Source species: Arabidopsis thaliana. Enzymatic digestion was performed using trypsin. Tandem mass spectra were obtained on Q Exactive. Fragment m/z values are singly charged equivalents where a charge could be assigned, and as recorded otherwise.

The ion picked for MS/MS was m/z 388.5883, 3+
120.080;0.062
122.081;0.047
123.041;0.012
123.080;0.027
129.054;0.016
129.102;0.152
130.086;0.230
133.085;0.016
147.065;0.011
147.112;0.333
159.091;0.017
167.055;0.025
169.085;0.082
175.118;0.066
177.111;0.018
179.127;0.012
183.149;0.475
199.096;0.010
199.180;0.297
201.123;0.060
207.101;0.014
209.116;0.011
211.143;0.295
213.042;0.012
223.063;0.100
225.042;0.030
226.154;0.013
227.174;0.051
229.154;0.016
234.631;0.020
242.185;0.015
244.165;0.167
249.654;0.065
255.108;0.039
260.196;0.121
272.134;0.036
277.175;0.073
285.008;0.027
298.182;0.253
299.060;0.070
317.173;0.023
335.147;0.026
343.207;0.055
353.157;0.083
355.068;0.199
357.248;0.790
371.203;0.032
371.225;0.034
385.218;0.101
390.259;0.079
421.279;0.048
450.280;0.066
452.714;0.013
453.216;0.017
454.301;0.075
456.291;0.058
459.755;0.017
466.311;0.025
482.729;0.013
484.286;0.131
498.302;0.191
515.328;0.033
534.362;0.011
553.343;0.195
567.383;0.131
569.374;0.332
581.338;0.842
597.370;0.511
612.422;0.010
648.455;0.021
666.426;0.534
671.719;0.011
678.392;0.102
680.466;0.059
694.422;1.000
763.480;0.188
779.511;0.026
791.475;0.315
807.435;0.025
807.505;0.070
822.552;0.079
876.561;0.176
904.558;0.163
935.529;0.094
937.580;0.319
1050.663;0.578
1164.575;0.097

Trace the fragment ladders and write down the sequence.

The neutral mass calculated from the precursor m/z 388.5883 and charge 3+ is 1162.743 Da.

y series, C-terminal end first, starting from the mass of water plus a proton (19.018):
y1 147.112: +128.094 = K
y2 260.196: +113.084 = L/I
y3 357.248: +97.052 = P
y5 567.383: +210.135 = a gap consistent with L/I + P
y7 822.552: +255.169 = a gap consistent with R + V
y8 937.580: +115.028 = D
y9 1050.663: +113.083 = L/I
Last y -> MH+ (whole peptide): 113.09 = L/I

b ladder, starting at 1.007 for a proton, read from the N-terminus:
b2 227.174: +226.167 = a mass that would fit L/I + L/I
b4 498.302: +271.128 = a gap consistent with D + R
b5 597.370: +99.068 = V
b6 694.422: +97.052 = P
b7 807.505: +113.083 = L/I
b8 904.558: +97.053 = P
How far from the last b ion to MH+ minus water? 241.18 = a gap consistent with K + L/I

b 498.302 plus y 822.552 differs from the neutral mass plus two protons by 156.10 = R

The match is LLDRVPIPIK (calculated mass 1162.744 Da). The ladders do not distinguish L from I.

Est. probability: 0.99
Explained peaks:
- 694.42: b6
- 357.25: y3
- 1050.66: y9
- 666.43: a6
- 597.37: b5
- 183.15: int PI-CO
- 147.11: y1
- 569.37: a5
- 937.58: y8
- 199.18: a2
- 211.14: int PI
- 130.09: y1-NH3
- 498.30: b4
- 876.56: a8
- 904.56: b8
- 129.10: y1-H2O
- 567.38: y5
- 484.29: int LDRV
- 260.20: y2
- 385.22: int LDR
- 822.55: y7
- 807.51: b7
- 249.65: b4++
- 227.17: b2
- 421.28: int PIPI
- 272.13: int DR
- 371.20: int DRV
- 779.51: a7
- 466.31: int RVPI
- 242.19: y2-H2O
- 179.13: y3++